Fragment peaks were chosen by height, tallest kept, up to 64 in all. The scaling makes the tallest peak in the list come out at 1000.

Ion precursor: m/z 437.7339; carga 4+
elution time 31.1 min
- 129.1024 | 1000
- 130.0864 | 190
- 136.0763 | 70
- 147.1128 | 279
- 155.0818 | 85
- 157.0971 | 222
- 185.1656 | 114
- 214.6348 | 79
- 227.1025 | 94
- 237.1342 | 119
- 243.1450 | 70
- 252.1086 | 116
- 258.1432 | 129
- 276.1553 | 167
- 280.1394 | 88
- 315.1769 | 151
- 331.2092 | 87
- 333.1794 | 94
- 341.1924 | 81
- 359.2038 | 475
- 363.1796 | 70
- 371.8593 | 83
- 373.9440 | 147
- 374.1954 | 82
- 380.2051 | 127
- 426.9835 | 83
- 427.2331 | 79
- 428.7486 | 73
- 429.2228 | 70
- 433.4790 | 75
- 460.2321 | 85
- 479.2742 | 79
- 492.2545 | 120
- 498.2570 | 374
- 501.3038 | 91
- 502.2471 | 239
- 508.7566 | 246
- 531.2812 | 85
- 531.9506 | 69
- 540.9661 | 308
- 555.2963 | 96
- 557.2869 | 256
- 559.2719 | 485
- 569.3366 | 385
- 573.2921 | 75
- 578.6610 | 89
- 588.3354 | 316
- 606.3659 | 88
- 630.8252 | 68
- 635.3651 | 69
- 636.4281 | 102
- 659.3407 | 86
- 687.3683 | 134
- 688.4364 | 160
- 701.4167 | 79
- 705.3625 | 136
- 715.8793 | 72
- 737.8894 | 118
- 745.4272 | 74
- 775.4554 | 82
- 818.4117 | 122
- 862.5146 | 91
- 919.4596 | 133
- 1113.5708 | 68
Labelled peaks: [(147.1128, "y1 +K"), (276.1553, "y2 +E"), (333.1794, "y3 +G"), (559.2719, "y5 +PE"), (280.1394, "y5++"), (687.3683, "y6 +K"), (818.4117, "y7 +M"), (919.4596, "y8 +T"), (460.2321, "y8++"), (508.7566, "y9++ +P"), (1113.5708, "y10 +P"), (557.2869, "y10++"), (371.8593, "y10+++"), (498.2570, "y13+++ +HNK"), (373.9440, "y13++++"), (157.0971, "b1 +[+43.0058]-L"), (635.3651, "b5"), (531.2812, "b9++"), (130.0864, "y1-NH3"), (258.1432, "y2-H2O"), (737.8894, "y13-H2O++"), (129.1024, "a1"), (433.4790, "prec-NH3++++"), (227.1025, "int(PE)"), (237.1342, "int(VH)"), (243.1450, "int(NK)"), (252.1086, "int(HN)"), (380.2051, "int(HNK)"), (479.2742, "int(VHNK)"), (555.2963, "int(PPTMK)"), (374.1954, "y13++++ isotope")]
Best hit: [+43.0058]-LVHNKPPTMKPEGEK - 0.99
Precursor mass error: -1.3 ppm
Share of listed intensity explained: 56%
Bond coverage: 11 of 14
Precursor neutral mass: 1746.906 Da
Order not shown by the fragments: H3-K5, P11-E12

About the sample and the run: The sample material stems from Homo sapiens. Sample details: strain: U2OS; treatment: hydroxyurea; time: 24 h; extract: His10-SUMO-2 conjugate purification (denaturing). Protease for the digest: trypsin. Which fragmentation method? HCD.